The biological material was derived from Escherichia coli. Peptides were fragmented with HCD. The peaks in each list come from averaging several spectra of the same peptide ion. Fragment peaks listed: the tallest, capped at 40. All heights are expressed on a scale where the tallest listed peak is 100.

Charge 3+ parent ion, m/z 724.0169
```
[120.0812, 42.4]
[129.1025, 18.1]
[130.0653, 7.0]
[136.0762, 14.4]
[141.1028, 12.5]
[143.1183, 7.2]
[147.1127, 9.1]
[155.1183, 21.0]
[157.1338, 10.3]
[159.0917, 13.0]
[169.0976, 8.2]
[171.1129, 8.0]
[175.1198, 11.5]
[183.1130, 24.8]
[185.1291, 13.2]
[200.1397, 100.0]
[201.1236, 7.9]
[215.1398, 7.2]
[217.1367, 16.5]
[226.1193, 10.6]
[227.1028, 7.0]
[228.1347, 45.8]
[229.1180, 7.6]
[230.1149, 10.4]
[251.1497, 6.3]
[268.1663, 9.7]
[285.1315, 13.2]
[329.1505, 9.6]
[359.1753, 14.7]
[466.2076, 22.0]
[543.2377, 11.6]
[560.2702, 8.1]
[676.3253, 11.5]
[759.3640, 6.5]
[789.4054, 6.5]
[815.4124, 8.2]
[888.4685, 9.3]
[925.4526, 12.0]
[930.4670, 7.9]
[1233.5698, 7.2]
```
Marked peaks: 120.0812 immonium F, 136.0762 immonium Y, 157.1338 int LA-CO, 159.0917 immonium W, 185.1291 int LA, 200.1397 a2, 215.1398 int TL, 228.1347 b2, 251.1497 int HL, 285.1315 int HF, 329.1505 y2, 359.1753 b3, 466.2076 y3, 815.4124 y6
Possible sequences: {"NIMLATLWC[Carbamidomethyl]HDHLVHFY": "90%"}
Chemical formula: C101H144N26O24S2 | Theoretical neutral mass: 2169.0288 Da | Share of listed intensity explained: 54% | Protein: Hydrogenase-1 large chain (hyaB, P0ACD8) | Residues the ladder does not order: N1-I2, L4-D11, H12-V14, F16-Y17